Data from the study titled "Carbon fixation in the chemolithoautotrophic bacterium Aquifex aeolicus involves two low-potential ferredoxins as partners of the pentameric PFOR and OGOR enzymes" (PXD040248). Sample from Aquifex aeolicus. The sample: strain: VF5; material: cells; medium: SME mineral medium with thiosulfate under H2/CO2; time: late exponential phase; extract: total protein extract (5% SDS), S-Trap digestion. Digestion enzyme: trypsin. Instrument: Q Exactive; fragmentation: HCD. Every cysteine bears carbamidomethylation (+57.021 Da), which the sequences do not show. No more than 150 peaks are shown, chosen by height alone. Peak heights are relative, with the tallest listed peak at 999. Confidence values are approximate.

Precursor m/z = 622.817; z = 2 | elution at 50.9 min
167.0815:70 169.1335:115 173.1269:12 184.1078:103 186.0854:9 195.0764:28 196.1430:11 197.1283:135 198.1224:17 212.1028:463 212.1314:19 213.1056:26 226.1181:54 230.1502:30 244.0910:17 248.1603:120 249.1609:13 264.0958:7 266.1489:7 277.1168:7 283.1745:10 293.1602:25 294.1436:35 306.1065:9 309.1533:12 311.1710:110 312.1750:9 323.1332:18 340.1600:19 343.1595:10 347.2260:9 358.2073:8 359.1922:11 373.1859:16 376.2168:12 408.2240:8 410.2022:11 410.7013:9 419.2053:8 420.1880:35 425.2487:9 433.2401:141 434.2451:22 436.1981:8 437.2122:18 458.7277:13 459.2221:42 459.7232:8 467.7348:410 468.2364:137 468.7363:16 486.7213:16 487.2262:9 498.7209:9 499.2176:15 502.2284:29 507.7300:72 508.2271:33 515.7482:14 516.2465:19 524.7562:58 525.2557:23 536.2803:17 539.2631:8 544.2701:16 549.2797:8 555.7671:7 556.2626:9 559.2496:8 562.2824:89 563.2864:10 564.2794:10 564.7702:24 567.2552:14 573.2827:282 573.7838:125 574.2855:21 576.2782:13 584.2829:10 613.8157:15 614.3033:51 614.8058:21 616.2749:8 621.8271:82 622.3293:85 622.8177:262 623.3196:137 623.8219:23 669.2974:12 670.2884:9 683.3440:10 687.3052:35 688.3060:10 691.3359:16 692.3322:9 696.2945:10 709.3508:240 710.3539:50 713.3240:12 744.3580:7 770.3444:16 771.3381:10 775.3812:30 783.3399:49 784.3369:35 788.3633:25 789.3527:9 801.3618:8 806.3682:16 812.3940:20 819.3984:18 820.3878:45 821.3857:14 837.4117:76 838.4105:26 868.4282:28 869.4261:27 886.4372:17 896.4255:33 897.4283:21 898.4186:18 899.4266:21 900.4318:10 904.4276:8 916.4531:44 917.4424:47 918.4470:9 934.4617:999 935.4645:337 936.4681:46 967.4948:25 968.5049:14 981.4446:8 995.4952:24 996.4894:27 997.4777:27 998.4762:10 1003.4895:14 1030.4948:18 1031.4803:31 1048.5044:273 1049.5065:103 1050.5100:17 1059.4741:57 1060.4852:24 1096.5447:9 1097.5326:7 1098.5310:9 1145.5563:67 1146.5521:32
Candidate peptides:
#1 VPNPQFEGQTK - 0.99
Modified residues: none; Theoretical neutral mass: 1243.6197 Da; Intensity explained: 82%; Bond coverage: 9 of 10; Protein match: Type 2 topoisomerase subunit B (gyrB, O67137); Location: 332-342; Neutral mass: 1243.619 Da; Order not fixed by the main ion series: T10-K11
What each peak is: 248.1603 y2, 376.2168 y3, 433.2401 y4, 562.2824 y5, 709.3508 y6, 837.4117 y7, 419.2053 y7²⁺, 934.4617 y8, 467.7348 y8²⁺, 1048.5044 y9, 524.7562 y9²⁺, 1145.5563 y10, 573.2827 y10²⁺, 197.1283 b2, 311.1710 b3, 408.2240 b4, 536.2803 b5, 683.3440 b6, 812.3940 b7, 997.4777 b9, 230.1502 y2-H2O, 358.2073 y3-H2O, 359.1922 y3-NH3, 544.2701 y5-H2O, 691.3359 y6-H2O, 819.3984 y7-H2O, 820.3878 y7-NH3, 410.2022 y7-H2O²⁺, 916.4531 y8-H2O, 917.4424 y8-NH3, 458.7277 y8-H2O²⁺, 459.2221 y8-NH3²⁺, 1030.4948 y9-H2O, 1031.4803 y9-NH3, 515.7482 y9-H2O²⁺, 516.2465 y9-NH3²⁺, 564.2794 y10-H2O²⁺, 564.7702 y10-NH3²⁺, 293.1602 b3-H2O, 294.1436 b3-NH3, 169.1335 a2, 283.1745 a3, 613.8157 precursor-H2O²⁺, 614.3033 precursor-NH3²⁺, 622.8177 precursor²⁺, 184.1078 int PN-CO, 186.0854 int GQ, 198.1224 int PQ-CO, 212.1028 int PN, 226.1181 int PQ, 277.1168 int FE, 309.1533 int PNP, 340.1600 int NPQ, 373.1859 int PQF, 437.2122 int PNPQ, 487.2262 int NPQF, 502.2284 int PQFE, 559.2496 int PQFEG, 584.2829 int PNPQF, 687.3052 int PQFEGQ, 713.3240 int PNPQFE, 213.1056 int PN iso1, 249.1609 y2 iso1, 312.1750 b3 iso1, 410.7013 y7-H2O²⁺ iso1, 434.2451 y4 iso1, 459.7232 y8-NH3²⁺ iso1, 468.2364 y8²⁺ iso1, 468.7363 y8²⁺ iso2, 525.2557 y9²⁺ iso1, 563.2864 y5 iso1, 573.7838 y10²⁺ iso1, 574.2855 y10²⁺ iso2, 614.8058 precursor-NH3²⁺ iso1, 623.3196 precursor²⁺ iso1, 623.8219 precursor²⁺ iso2, 688.3060 int PQFEGQ iso1, 710.3539 y6 iso1, 821.3857 y7-NH3 iso1, 838.4105 y7 iso1, 918.4470 y8-NH3 iso1, 935.4645 y8 iso1, 936.4681 y8 iso2, 998.4762 b9 iso1, 1049.5065 y9 iso1, 1050.5100 y9 iso2, 1146.5521 y10 iso1
Probably co-isolated: REYYGNIVTK [z=2] - 347.2260 y3, 669.2974 b5, 783.3399 b6, 896.4255 b7, 995.4952 b8, 1096.5447 b9